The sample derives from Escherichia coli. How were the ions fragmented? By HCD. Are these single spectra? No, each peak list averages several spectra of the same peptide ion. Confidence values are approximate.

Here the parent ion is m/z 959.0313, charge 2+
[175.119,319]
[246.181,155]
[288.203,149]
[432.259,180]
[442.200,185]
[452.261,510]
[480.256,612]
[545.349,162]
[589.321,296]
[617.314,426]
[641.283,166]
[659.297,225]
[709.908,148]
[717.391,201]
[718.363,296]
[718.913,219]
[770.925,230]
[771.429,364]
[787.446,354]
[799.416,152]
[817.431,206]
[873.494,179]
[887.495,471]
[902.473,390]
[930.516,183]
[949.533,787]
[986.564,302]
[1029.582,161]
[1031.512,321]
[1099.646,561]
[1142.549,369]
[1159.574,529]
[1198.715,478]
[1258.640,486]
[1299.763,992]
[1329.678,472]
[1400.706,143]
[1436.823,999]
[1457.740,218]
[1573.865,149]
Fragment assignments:
175.12: y1 +R
480.26: b5
617.31: b6 +H
718.36: b7 +T
817.43: b8 +V
930.52: b9 +L
1029.58: b10 +V
799.42: b8-H2O
452.26: a5
589.32: a6
Match: AVTAHHTVLVSN(+0.98)IIGVER 90%
Elemental formula: C84H141N25O26; Bonds covered: 7 of 17; Species: Escherichia coli